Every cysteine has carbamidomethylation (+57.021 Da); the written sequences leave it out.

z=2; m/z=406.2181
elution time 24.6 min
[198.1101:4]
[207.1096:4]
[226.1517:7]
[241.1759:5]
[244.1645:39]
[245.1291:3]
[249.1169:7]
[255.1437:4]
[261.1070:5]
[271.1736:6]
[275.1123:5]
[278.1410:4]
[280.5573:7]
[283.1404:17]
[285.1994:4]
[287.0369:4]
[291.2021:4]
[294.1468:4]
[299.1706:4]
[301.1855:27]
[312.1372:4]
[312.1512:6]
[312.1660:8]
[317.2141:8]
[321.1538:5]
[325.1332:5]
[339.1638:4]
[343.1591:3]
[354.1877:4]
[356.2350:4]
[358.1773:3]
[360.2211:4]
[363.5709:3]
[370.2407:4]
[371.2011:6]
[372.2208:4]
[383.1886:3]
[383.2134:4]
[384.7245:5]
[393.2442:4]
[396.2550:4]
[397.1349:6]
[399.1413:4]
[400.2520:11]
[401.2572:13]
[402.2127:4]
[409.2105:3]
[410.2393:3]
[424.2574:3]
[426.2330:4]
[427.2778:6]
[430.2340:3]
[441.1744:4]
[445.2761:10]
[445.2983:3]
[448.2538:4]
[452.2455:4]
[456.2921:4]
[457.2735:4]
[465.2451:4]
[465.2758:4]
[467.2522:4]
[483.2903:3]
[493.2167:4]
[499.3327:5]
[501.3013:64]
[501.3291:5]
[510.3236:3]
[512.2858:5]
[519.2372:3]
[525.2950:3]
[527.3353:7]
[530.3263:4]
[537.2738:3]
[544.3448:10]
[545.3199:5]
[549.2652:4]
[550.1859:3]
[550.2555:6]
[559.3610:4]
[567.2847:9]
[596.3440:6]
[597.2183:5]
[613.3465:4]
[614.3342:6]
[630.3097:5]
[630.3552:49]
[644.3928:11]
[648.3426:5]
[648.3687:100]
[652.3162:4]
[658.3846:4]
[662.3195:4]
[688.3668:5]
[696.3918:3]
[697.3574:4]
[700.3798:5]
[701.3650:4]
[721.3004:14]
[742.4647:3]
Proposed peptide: YFTVGPK
Estimated confidence: almost certain, 99%
Chemical formula: C40H58N8O10
Precursor error: -7.3 ppm
Explained intensity: 42%
Termini: one end was not made by the enzyme
Assignments:
- 648.3687: y6
- 501.3013: y5
- 630.3552: y6-H2O
- 244.1645: y2
- 301.1855: y3
- 283.1404: a2
- 400.2520: y4
- 226.1517: y2-H2O
- 483.2903: y5-H2O

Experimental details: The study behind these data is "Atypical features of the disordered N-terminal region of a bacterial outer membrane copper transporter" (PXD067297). The sample was sourced from Caulobacter vibrioides NA1000. Sample conditions: strain: NA1000; medium: PYE. Digest: trypsin. Measurements were performed with timsTOF Pro as the instrument.